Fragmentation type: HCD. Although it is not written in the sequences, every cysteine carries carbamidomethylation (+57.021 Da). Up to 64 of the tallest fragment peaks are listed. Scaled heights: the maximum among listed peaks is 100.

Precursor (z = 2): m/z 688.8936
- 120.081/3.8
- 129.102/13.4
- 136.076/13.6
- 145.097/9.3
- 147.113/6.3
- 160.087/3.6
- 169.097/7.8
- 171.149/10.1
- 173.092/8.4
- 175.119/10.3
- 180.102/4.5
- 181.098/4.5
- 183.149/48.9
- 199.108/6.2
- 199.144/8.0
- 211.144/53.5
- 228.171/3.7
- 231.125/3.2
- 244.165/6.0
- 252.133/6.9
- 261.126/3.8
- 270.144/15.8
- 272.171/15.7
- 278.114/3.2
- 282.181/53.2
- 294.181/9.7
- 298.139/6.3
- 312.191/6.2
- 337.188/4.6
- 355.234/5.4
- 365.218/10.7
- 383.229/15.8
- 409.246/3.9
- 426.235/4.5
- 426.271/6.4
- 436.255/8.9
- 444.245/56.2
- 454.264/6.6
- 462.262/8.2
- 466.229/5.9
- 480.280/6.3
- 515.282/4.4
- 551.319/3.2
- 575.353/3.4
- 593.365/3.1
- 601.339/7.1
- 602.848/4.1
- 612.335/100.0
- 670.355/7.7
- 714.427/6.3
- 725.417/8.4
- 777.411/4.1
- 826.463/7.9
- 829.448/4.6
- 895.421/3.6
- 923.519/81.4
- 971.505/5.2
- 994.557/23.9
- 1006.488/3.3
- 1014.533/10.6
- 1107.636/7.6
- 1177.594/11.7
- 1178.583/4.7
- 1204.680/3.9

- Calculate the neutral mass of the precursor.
  1375.773 Da, which is the difference m/z − 1.00728 multiplied by 2.

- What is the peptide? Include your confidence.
  #1 TAPLAPTIPAPAEK, 0.99

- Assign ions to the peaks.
  147.113 = y1, 444.245 = y4, 515.282 = y5, 612.335 = y6, 725.417 = y7, 826.463 = y8, 923.519 = y9, 462.262 = y9^2, 994.557 = y10, 1107.636 = y11, 1204.680 = y12, 602.848 = y12^2, 173.092 = b2, 270.144 = b3, 383.229 = b4, 454.264 = b5, 551.319 = b6, 129.102 = y1-18, 426.235 = y4-18, 252.133 = b3-18, 365.218 = b4-18, 436.255 = b5-18, 145.097 = a2, 355.234 = a4, 426.271 = a5, 169.097 = internal-AP, 181.098 = internal-PT-18, 183.149 = internal-PL-28, 199.108 = internal-PT, 211.144 = internal-PL, 282.181 = internal-APL, 294.181 = internal-PTI-18, 298.139 = internal-PAE, 312.191 = internal-PTI, 337.188 = internal-PAPA, 409.246 = internal-PTIP, 466.229 = internal-PAPAE, 480.280 = internal-PLAPT, 593.365 = internal-PLAPTI

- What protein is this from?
  Histone H1.3 (H1-3, P16402), residues 4 to 17.

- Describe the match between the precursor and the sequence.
  The error is +1.1 ppm relative to the theoretical m/z of 688.8928.

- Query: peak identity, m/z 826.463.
  Ion y8 is the peak at m/z 826.463: the last 8 residues (TIPAPAEK), charge 1+.